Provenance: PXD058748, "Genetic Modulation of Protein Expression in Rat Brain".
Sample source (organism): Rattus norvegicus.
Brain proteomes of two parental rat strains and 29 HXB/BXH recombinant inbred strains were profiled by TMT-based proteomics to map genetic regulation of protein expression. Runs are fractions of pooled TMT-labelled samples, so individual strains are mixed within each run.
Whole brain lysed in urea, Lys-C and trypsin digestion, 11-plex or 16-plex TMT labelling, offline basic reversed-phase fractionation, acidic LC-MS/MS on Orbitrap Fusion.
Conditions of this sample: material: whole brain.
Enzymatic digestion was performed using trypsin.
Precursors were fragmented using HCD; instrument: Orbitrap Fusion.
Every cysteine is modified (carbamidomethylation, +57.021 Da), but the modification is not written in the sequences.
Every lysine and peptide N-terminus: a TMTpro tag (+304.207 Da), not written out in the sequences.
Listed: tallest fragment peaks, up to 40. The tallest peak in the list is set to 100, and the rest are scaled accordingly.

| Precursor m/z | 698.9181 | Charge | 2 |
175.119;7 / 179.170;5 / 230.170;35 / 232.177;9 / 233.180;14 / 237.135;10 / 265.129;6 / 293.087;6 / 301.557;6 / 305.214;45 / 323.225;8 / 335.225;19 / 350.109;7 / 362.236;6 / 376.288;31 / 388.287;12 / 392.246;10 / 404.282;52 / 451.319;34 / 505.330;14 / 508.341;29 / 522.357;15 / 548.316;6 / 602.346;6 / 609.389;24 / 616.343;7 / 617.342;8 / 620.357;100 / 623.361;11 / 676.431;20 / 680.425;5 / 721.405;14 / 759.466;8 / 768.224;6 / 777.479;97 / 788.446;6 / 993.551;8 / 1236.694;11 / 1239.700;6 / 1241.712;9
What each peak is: 451.32 is y1 +K, 508.34 is y2 +G, 609.39 is y3 +T, 680.43 is y4 +A, 777.48 is y5 +P, 993.55 is y7 +TD, 404.28 is b1 +V, 505.33 is b2 +T, 620.36 is b3 +D, 788.45 is b5 +PA, 759.47 is y5-H2O, 602.35 is b3-H2O, 376.29 is a1, 305.21 is whole tag
Rank 1: VTDPATGK (99%)
Chemical formula: C49[13C]14H107N11[15N]4O19 | Calculated mass: 1395.8219 Da | Precursor mass error: -0.2 ppm | Share of listed intensity explained: 63% | Bonds covered: 7 of 7 | Taxon: Rattus norvegicus | Observed mass: 1395.822 Da | Stretches of unproven order: none